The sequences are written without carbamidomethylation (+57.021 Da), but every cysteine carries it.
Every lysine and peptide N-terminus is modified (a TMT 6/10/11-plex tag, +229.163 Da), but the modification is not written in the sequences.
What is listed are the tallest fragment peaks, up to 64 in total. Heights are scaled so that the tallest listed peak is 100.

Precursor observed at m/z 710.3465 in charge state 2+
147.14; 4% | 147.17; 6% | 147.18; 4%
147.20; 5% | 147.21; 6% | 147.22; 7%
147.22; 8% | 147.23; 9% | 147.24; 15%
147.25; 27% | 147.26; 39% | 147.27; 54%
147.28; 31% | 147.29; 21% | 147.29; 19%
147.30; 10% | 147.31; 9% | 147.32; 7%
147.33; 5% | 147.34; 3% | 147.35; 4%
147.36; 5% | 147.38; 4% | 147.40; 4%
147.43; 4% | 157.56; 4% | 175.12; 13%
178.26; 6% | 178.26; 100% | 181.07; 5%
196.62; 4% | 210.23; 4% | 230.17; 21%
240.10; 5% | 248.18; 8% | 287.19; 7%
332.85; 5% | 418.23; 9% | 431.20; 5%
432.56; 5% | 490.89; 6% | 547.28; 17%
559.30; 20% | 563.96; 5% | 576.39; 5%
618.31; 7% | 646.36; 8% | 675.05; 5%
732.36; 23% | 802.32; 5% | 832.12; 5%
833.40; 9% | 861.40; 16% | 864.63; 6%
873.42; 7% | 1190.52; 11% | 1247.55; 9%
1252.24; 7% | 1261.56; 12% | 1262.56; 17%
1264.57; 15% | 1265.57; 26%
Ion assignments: y1 at 175.12 | y4 at 559.30 | y7 at 873.42 | b1 at 287.19 | b2 at 418.23 | b3 at 547.28 | b4 at 618.31 | b5 at 732.36 | b6 at 861.40 | a6 at 833.40 | intact tag at 230.17
Best candidate: GMEANEQQQR
Est. probability: 99%
Also possible: none close
Mods: only the fixed ones | Chemical formula: C53[13C]4H95N18[15N]O21S | Precursor error: +0.7 ppm | Share of listed intensity explained: 20% | Cleavages seen: 7 of 9 | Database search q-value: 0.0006 | Protein match: Neuferricin (LOC100756943, A0A8C2MCG3) | Protein positions: 159-168 | Organism: Cricetulus griseus | Neutral mass: 1418.678 Da | Stretches of unproven order: none

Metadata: Taxonomy: Cricetulus griseus. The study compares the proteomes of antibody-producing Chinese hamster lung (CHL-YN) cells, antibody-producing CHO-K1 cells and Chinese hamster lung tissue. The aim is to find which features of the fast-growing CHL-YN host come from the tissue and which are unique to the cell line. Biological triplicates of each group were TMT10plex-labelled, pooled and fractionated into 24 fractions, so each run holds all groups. Protein cleavage by trypsin. How were the spectra acquired? On Orbitrap Fusion Lumos, using HCD.